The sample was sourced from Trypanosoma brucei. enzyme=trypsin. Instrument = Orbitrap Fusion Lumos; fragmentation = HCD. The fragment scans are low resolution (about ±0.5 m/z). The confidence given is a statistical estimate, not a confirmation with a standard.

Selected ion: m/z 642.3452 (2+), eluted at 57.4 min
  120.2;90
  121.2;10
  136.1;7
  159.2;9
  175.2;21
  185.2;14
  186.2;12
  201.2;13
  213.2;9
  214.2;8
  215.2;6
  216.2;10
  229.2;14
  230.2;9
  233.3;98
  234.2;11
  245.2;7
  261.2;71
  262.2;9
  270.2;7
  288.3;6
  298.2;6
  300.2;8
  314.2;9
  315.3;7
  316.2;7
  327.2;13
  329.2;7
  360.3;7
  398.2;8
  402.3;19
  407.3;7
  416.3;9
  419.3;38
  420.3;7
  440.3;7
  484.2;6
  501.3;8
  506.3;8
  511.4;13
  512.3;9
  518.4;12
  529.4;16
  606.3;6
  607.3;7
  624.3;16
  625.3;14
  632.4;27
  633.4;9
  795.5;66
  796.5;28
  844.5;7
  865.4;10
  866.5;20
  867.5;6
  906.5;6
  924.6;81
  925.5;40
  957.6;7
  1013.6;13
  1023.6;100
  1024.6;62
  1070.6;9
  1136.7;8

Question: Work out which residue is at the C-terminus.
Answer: Arginine [R].

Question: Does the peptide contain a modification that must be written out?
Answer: Modifications to report: none.

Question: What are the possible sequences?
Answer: FLVEYNVPFR
Chance of being right: 99%

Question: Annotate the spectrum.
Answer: {"136.1": "imm(Y)", "175.2": "y1+", "233.3": "a2+", "261.2": "b2+", "360.3": "b3+", "402.3": "y3-NH3+", "419.3": "y3+", "420.3": "y3+ isotope", "501.3": "y4-NH3+", "518.4": "y4+", "632.4": "y5+", "795.5": "y6+", "796.5": "y6+ isotope", "865.4": "b7+", "906.5": "y7-H2O+", "924.6": "y7+", "925.5": "y7+ isotope", "1023.6": "y8+", "1024.6": "y8+ isotope", "1136.7": "y9+"}

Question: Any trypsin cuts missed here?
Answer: None were missed.